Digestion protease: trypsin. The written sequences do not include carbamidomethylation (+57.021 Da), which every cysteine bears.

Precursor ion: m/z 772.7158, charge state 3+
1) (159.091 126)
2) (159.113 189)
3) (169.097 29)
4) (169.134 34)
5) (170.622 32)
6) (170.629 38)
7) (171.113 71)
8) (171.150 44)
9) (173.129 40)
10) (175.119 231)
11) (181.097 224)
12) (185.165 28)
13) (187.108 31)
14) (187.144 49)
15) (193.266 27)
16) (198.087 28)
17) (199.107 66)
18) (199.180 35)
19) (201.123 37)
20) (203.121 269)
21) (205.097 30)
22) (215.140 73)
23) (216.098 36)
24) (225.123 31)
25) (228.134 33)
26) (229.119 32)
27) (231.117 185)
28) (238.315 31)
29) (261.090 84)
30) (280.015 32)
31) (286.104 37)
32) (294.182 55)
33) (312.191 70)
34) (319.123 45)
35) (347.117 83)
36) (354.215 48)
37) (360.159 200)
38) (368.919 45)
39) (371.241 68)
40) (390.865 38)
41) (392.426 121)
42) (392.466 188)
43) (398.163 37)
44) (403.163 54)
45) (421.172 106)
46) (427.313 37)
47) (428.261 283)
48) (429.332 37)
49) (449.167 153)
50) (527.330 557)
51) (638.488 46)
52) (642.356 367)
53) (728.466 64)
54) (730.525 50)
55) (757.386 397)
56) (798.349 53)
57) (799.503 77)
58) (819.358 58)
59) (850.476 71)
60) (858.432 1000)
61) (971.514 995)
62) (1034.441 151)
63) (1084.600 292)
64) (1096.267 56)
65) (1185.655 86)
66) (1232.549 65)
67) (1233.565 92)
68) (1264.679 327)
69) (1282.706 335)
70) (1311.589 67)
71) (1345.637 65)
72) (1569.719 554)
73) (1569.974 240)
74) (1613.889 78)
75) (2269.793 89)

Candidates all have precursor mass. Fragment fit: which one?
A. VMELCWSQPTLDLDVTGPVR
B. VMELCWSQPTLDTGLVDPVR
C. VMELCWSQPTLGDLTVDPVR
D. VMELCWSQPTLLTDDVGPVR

D, sequence VMELCWSQPTLLTDDVGPVR. The counts of b and y ions that match are 13 for A, 12 for B, 12 for C and 17 for D.

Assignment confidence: firm
Annotated peaks:
159.091  Imm-W
171.113  PT-CO internal
175.119  y1
181.097  PT-H2O internal
187.144  TL-CO internal
198.087  SQ-H2O internal
199.107  PT internal
203.121  a2
215.140  TL internal
216.098  SQ internal
231.117  b2
261.090  ME internal
294.182  PTL-H2O internal
312.191  PTL internal
319.123  CW-CO internal
347.117  CW internal
354.215  y3-NH3
360.159  b3
371.241  y3
403.163  ELC internal
428.261  y4
527.330  y5
642.356  y6
757.386  y7
819.358  b6
858.432  y8
971.514  y9
1034.441  b8
1084.600  y10
1185.655  y11
1232.549  b10
1264.679  y12-H2O
1282.706  y12
1345.637  b11